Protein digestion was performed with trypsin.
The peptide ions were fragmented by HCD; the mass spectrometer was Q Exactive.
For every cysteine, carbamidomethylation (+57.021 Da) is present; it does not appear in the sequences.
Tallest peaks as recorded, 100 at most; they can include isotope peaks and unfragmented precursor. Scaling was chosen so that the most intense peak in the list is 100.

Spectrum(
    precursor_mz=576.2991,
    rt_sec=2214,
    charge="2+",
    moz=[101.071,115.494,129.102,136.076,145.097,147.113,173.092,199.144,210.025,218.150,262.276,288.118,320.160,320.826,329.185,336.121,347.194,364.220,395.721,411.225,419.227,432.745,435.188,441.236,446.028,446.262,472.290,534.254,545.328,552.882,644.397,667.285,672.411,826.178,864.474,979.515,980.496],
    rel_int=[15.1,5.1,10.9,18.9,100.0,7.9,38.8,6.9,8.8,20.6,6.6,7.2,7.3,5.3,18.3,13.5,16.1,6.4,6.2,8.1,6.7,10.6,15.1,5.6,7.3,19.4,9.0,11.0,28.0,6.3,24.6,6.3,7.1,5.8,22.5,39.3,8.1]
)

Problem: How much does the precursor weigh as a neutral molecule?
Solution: M = (m/z − 1.00728) × 2 = 1150.584 Da.

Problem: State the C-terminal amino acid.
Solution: It is lysine (K).

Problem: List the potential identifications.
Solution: TADGYVVVEAK
ID confidence: 0.99

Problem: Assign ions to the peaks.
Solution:
129.102	y1-18
136.076	imm. Y
145.097	a2
147.113	y1
173.092	b2
199.144	internal VV
218.150	y2
288.118	b3
320.160	internal GYV
329.185	y3-18
336.121	internal DGY
347.194	y3
395.721	y7-17^2
419.227	internal GYVV
432.745	y8^2
435.188	internal DGYV
446.262	y4
545.328	y5
644.397	y6
864.474	y8
979.515	y9

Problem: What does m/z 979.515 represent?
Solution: It is y9 at m/z 979.515: the last 9 residues (DGYVVVEAK), charge 1+.

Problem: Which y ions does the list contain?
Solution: y1, y2, y3, y4, y5, y6, y8 and y9.

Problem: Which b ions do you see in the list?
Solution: b2 and b3.